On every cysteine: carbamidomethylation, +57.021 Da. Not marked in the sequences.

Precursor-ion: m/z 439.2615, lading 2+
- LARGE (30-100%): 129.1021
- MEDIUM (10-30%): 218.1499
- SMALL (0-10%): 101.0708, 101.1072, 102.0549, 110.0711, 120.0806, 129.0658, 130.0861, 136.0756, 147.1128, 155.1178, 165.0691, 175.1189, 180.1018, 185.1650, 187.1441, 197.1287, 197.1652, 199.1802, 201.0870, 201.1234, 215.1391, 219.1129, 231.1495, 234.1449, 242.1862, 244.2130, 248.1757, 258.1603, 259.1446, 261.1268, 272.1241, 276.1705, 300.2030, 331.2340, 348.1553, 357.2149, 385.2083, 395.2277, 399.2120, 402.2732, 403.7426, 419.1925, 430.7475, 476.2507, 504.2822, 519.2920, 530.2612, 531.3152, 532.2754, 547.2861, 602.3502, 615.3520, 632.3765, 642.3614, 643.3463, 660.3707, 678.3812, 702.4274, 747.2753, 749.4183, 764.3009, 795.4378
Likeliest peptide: KFAEALKA
Posterior probability: 99%
Calculated mass: 876.5069 Da
Mass error: +1.8 ppm
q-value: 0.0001
Observed mass: 876.508 Da
Order not shown by the fragments: K7-A8
Peaks accounted for: 101.1072: a1, 102.0549: imm. E, 120.0806: imm. F, 201.1234: y2-NH3, 218.1499: y2, 248.1757: a2, 258.1603: b2-H2O, 259.1446: b2-NH3, 272.1241: int. AEA, 276.1705: b2, 331.2340: y3, 348.1553: int. FAE, 385.2083: int. AEAL, 402.2732: y4, 419.1925: int. FAEA, 430.7475: prec-NH3++, 476.2507: b4, 519.2920: a5, 530.2612: b5-NH3, 531.3152: y5, 547.2861: b5, 602.3502: y6, 632.3765: a6, 642.3614: b6-H2O, 643.3463: b6-NH3, 660.3707: b6, 749.4183: y7

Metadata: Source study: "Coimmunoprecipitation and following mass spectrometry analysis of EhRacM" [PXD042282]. Derived from Entamoeba histolytica HM-1:IMSS. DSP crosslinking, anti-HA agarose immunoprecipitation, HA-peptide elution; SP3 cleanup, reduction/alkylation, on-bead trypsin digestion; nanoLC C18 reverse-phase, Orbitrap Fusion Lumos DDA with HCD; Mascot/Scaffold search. The sample: strain: HM-1:IMSS; material: trophozoites; genotype: HA-EhRacM overexpression; treatment: DSP crosslinking; medium: BIS medium; extract: anti-HA co-immunoprecipitation eluate. The proteins underwent trypsin digestion. The instrument was Orbitrap Fusion Lumos.